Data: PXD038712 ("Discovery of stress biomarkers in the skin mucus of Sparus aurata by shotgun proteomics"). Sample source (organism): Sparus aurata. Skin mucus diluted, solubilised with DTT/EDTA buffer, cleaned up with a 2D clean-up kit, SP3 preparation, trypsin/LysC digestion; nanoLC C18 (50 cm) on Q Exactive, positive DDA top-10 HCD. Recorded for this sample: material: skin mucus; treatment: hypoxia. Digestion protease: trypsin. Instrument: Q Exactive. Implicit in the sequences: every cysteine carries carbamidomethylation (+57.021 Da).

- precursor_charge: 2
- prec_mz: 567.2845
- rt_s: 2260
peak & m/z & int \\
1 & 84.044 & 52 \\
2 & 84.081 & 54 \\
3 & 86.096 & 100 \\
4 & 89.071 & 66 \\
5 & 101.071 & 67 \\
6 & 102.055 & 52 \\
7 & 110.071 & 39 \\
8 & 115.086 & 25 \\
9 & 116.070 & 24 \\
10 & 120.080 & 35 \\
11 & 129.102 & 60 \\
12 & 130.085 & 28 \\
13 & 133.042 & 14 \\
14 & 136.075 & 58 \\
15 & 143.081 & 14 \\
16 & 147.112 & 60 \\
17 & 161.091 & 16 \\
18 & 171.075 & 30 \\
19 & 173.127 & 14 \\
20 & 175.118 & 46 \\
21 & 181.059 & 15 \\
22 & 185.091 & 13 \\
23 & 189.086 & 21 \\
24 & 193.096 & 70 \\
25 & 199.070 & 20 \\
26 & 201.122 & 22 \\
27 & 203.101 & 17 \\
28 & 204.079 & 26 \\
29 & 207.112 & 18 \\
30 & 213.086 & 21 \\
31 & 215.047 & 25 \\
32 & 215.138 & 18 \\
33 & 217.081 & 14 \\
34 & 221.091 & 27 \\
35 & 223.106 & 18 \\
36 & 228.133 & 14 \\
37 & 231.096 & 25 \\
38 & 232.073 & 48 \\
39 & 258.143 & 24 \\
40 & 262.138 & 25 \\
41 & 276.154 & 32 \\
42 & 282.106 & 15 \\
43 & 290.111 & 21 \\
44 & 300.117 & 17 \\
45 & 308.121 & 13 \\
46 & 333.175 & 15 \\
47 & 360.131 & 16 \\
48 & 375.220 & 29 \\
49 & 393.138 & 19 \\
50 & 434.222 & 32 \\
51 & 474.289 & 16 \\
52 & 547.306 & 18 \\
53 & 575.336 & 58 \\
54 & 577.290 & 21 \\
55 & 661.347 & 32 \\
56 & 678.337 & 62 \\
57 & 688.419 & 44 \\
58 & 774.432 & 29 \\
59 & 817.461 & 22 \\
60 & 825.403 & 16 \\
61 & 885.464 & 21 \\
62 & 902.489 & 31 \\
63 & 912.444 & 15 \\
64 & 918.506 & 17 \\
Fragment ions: 84.04 (imm. Q-NH3), 84.08 (imm. K-NH3), 86.10 (imm. L/I), 101.07 (imm. Q), 129.10 (y1-H2O), 130.09 (y1-NH3), 133.04 (imm. C(cam)), 147.11 (y1), 204.08 (a2), 232.07 (b2), 262.14 (y2), 333.18 (y3), 360.13 (b3), 434.22 (y4), 547.31 (y5), 661.35 (y6), 774.43 (y7), 885.46 (y8-NH3), 902.49 (y8)
Call: ACQLNLTADK (prob. 99%)
Modifications: only the fixed ones
Monoisotopic mass: 1132.5547 Da
Precursor error: -0.2 ppm
Backbone bonds with an ion: 8 of 9
Source protein: Fas (tnfrsf6)-associated via death domain (fadd, A0A671UHS6)
Position in protein: 172-181